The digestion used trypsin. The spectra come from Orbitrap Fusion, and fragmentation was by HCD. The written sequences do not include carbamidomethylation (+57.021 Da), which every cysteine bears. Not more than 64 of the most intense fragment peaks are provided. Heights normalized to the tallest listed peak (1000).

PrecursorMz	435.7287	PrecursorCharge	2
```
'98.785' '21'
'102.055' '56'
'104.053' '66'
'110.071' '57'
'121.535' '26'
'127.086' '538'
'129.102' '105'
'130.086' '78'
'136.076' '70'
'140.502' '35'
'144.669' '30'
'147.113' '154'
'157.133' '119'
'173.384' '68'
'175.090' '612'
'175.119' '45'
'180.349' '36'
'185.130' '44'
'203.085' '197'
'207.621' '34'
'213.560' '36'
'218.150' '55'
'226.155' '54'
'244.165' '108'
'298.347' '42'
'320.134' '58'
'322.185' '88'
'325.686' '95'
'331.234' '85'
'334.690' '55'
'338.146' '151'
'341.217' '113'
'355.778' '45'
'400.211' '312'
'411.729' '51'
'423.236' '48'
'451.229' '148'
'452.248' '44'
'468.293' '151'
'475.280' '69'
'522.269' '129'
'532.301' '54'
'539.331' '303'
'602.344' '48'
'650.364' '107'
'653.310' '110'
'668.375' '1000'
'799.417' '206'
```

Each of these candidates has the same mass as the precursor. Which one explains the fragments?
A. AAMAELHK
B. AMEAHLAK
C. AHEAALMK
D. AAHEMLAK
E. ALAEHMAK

B

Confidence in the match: 0.99
Peak identities:
147.113,y1
218.150,y2
331.234,y3
468.293,y4
539.331,y5
668.375,y6
334.690,y6++
799.417,y7
400.211,y7++
203.085,b2
653.310,b6
129.102,y1-H2O
130.086,y1-NH3
650.364,y6-H2O
325.686,y6-H2O++
175.090,a2
157.133,internal LA-CO
185.130,internal LA
320.134,internal EAH-H2O
322.185,internal AHL
338.146,internal EAH
451.229,internal EAHL
102.055,E immonium
104.053,M immonium
110.071,H immonium